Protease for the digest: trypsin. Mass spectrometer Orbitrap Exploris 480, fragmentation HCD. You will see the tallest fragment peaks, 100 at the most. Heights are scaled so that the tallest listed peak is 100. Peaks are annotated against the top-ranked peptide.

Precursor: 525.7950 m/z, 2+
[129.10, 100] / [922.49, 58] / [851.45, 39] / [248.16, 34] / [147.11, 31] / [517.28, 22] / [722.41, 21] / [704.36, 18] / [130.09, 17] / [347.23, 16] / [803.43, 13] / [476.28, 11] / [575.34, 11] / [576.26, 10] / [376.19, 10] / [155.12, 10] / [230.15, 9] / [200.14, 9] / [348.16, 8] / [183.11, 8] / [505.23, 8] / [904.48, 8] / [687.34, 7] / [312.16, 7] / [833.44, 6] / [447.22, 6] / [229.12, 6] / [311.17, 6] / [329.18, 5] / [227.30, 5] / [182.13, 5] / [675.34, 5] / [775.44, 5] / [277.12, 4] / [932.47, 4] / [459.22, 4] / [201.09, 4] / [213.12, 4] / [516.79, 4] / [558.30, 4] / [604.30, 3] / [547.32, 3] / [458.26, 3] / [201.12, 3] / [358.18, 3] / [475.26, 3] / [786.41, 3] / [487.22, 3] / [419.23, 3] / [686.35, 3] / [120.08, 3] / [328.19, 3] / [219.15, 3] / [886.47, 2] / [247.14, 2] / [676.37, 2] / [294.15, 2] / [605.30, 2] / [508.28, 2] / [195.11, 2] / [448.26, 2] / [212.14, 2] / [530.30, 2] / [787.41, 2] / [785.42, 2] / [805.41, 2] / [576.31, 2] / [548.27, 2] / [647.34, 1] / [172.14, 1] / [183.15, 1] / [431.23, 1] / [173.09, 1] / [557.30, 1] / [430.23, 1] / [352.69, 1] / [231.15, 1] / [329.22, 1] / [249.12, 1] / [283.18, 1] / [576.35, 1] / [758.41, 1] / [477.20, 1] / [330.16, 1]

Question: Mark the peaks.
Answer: 120.08 [immonium F]; 129.10 [y1-H2O]; 130.09 [y1-NH3]; 147.11 [y1]; 172.14 [a2]; 173.09 [int AE-CO]; 182.13 [b2-H2O]; 183.11 [b2-NH3]; 200.14 [b2]; 201.09 [int AE]; 201.12 [int VT]; 219.15 [int FV-CO]; 229.12 [int VE]; 230.15 [y2-H2O]; 247.14 [int FV]; 248.16 [y2]; 249.12 [int EF-CO]; 277.12 [int EF]; 311.17 [b3-H2O]; 312.16 [b3-NH3]; 328.19 [int VEV]; 329.18 [b3]; 329.22 [y3-H2O]; 330.16 [int EVT]; 347.23 [y3]; 348.16 [int AEF]; 352.69 [b6²⁺]; 358.18 [int EFV-H2O]; 376.19 [int EFV]; 447.22 [int AEFV]; 458.26 [y4-H2O]; 459.22 [b4-NH3]; 475.26 [int FVEV]; 476.28 [y4]; 505.23 [int EFVE]; 516.79 [p-H2O²⁺]; 517.28 [p-NH3²⁺]; 558.30 [b5-NH3]; 575.34 [y5]; 676.37 [a6]; 686.35 [b6-H2O]; 687.34 [b6-NH3]; 704.36 [b6]; 722.41 [y6]; 775.44 [a7]; 785.42 [b7-H2O]; 803.43 [b7]; 833.44 [y7-H2O]; 851.45 [y7]; 886.47 [b8-H2O]; 904.48 [b8]; 922.49 [y8]

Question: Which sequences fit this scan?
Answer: KAEFVEVTK
Assignment confidence: secure, 99%

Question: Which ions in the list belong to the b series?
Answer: b2, b3, b6, b7 and b8.

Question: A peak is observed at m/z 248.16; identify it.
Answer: m/z: 248.16 | Ion: y2 | Description: the last 2 residues (TK), charge 1+